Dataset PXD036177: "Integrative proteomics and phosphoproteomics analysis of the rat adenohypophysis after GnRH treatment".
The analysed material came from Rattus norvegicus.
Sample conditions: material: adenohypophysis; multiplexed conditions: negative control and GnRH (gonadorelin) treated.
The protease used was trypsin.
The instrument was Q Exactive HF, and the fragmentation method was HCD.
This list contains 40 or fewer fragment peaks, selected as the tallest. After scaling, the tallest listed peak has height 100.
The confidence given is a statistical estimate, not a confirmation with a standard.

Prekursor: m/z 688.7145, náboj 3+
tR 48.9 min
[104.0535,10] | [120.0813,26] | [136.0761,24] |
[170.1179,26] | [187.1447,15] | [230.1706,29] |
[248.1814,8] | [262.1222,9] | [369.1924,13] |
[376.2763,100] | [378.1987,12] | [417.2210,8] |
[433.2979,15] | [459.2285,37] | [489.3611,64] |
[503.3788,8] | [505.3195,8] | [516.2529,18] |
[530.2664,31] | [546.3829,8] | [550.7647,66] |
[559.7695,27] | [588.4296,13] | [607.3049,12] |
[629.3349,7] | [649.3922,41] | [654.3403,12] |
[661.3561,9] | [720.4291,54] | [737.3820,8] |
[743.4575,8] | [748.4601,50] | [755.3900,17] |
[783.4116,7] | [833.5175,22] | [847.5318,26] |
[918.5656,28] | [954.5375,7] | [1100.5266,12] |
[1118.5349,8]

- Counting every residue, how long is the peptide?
  The peptide is 14 residues long.

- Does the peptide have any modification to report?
  Yes. The peptide carries the following: a TMT 6/10/11-plex tag on the N-terminus, carbamidomethylation on C12 and a TMT 6/10/11-plex tag on K14.

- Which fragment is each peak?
  immonium F = 120.08, whole tag = 230.17, b5-18(2+) = 369.19, y1 = 376.28, b5(2+) = 378.20, y2 = 489.36, b7(2+) = 516.25, b8-18(2+) = 550.76, b8(2+) = 559.77, b9-18(2+) = 607.30, y3 = 649.39, b4 = 654.34, y4 = 720.43, b5-18 = 737.38, b5 = 755.39, y5 = 833.52, b8-18 = 1100.53, b8 = 1118.53

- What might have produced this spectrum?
  #1 (tmt)-HSAETFESLLAC(cam)LK(tmt) | 99%

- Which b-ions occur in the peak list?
  b4, b5, b7 and b8.

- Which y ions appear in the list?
  y1, y2, y3, y4 and y5.

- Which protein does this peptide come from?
  Sister chromatid cohesion protein PDS5 homolog B (Pds5b, Q6TRW4), residues 665 to 678; it is shared, with other genes numbering 1.

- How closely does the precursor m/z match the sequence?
  The theoretical m/z is 688.7115, which gives an error of +4.3 ppm.